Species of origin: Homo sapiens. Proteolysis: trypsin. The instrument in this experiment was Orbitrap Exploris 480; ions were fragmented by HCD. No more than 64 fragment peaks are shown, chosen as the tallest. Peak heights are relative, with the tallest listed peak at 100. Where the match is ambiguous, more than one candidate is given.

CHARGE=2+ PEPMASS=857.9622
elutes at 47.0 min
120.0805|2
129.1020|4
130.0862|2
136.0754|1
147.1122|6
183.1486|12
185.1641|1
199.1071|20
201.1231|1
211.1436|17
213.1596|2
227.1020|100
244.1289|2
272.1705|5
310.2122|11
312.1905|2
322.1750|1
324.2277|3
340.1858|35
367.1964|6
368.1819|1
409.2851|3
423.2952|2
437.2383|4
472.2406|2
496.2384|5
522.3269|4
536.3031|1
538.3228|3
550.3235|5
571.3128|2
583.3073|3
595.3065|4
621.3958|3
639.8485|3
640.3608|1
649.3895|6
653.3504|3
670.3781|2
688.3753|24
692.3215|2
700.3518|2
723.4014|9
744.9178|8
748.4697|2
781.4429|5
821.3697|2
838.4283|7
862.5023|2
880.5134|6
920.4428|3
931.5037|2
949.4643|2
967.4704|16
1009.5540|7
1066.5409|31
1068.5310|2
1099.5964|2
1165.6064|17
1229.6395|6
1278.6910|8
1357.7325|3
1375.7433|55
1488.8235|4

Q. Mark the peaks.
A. y1+ +K (147.1122); y3+ +GY (367.1964); y4+ +E (496.2384); y5+ +V (595.3065); y6+ +K (723.4014); y7+ +D (838.4283); y8+ +E (967.4704); y9+ +V (1066.5409); y10+ +V (1165.6064); y10++ (583.3073); y11+ +L (1278.6910); y11++ (639.8485); y12+ +P (1375.7433); y12++ (688.3753); y13+ +L (1488.8235); y13++ (744.9178); b2+ +PE (227.1020); b3+ +L (340.1858); b4+ +P (437.2383); b5+ +L (550.3235); b6+ +V (649.3895); y1-H2O+ (129.1020); y1-NH3+ (130.0862); y8-H2O+ (949.4643); y12-H2O+ (1357.7325); b3-H2O+ (322.1750); a2+ (199.1071); a3+ (312.1905); a5+ (522.3269); a6+ (621.3958); internal LP-CO (183.1486); internal LV-CO (185.1641); internal LP (211.1436); internal LV (213.1596); internal DK (244.1289); internal PLV (310.2122); internal LPL (324.2277); internal LPLV (423.2952); internal VEDK (472.2406); internal PLVVE (538.3228); internal PLVVED (653.3504); Y immonium (136.0754)

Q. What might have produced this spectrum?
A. PELPLVVEDKVEGYK (99%)

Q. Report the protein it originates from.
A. Large ribosomal subunit protein uL4 (RPL4, P36578), residues 148 to 162.

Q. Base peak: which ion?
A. Peak at m/z 227.1020, assigned b2+: the first 2 residues (PE), charge 1+.

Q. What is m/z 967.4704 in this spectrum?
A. The peak at m/z 967.4704 is assigned to y8+, which represents the last 8 residues (EDKVEGYK), charge 1+.

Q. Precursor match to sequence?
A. The theoretical value, m/z 857.9667, yields a relative error of -5.3 ppm.